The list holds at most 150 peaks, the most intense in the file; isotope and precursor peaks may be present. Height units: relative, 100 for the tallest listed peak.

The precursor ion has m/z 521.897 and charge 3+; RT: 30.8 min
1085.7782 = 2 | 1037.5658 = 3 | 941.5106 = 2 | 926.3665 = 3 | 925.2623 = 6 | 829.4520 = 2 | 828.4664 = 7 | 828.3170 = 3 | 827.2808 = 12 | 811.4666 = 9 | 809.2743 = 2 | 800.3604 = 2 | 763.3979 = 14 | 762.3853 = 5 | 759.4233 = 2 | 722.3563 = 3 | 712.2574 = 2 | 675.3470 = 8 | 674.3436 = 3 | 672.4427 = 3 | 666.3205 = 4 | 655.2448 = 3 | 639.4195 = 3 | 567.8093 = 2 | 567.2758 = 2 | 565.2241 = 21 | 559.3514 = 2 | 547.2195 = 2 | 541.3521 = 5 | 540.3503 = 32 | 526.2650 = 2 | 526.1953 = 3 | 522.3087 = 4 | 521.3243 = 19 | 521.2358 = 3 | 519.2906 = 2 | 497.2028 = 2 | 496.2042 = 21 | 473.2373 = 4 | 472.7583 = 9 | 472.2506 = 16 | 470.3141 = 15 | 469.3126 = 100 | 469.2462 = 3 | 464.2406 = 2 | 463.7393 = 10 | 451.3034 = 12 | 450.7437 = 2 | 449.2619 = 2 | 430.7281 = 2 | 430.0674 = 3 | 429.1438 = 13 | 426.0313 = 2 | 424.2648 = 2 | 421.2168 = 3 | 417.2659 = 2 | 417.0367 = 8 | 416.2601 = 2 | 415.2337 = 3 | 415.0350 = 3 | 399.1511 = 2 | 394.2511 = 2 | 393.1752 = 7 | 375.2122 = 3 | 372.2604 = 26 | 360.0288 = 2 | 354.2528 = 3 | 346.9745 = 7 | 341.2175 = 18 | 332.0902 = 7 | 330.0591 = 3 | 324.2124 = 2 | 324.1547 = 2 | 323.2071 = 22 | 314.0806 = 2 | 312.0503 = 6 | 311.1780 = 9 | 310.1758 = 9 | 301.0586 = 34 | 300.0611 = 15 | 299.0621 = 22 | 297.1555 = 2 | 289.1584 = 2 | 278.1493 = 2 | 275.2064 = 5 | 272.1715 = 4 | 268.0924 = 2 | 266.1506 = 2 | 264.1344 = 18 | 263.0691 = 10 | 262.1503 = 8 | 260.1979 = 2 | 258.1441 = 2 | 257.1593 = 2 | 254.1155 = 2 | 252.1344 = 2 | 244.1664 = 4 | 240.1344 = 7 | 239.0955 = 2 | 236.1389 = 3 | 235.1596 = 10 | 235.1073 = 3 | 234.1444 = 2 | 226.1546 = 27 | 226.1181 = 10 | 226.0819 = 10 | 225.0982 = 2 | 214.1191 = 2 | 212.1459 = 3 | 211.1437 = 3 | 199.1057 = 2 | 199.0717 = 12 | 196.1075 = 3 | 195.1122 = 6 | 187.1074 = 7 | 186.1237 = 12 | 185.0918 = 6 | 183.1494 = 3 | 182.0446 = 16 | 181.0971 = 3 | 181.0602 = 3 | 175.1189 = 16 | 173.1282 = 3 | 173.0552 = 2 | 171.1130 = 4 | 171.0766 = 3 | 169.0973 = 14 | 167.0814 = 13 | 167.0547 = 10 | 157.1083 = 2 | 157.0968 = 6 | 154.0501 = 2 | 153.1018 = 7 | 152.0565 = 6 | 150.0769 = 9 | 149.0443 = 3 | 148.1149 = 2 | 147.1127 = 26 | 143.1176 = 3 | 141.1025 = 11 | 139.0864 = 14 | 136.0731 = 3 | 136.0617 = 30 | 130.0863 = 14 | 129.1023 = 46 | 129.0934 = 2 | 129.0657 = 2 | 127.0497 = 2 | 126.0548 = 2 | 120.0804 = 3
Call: DM(+15.99)S(+79.97)PPEGDVAPPKK
Reliability: 0.99
Other contenders: none found
Modifications: oxidation on M2 and phosphorylation on S3
Theoretical neutral mass: 1562.6688 Da
Intensity explained: 39%
Bonds covered: 10 of 13
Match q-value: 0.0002
Source protein: Capping protein inhibiting regulator of actin like (Cracdl, E9Q3M9)
Taxon: Mus musculus
Precursor neutral mass: 1562.669 Da
Residues whose order the peaks leave open: D1-M2, P5-E6, G7-D8
Fragment annotation:
* 129.1023 = y1-H2O
* 130.0863 = y1-NH3
* 147.1127 = y1
* 148.1149 = y1 13C
* 199.0717 = b2-CH4SO
* 235.1596 = y4(2+)
* 263.0691 = b2
* 266.1506 = internal APP
* 275.2064 = y2
* 323.2071 = internal PPK
* 324.1547 = internal PPE
* 324.2124 = internal PPK 13C
* 332.0902 = b3-H3PO4
* 372.2604 = y3
* 399.1511 = internal PEGD
* 429.1438 = b4-H3PO4
* 430.0674 = b3
* 451.3034 = y4-H2O
* 469.3126 = y4
* 470.3141 = y4 13C
* 496.2042 = internal PPEGD
* 497.2028 = internal PPEGD 13C
* 526.1953 = b5-H3PO4
* 540.3503 = y5
* 541.3521 = y5 13C
* 567.8093 = y11(2+)
* 639.4195 = y6
* 655.2448 = b6-H3PO4
* 712.2574 = b7-H3PO4
* 811.4666 = y8
* 827.2808 = b8-H3PO4
* 925.2623 = b8
* 1037.5658 = y10

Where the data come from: Sample from Mus musculus. Experimental condition: extract: phosphopeptides (titanium dioxide enrichment). Proteins were digested with trypsin. Spectra were acquired on Q Exactive.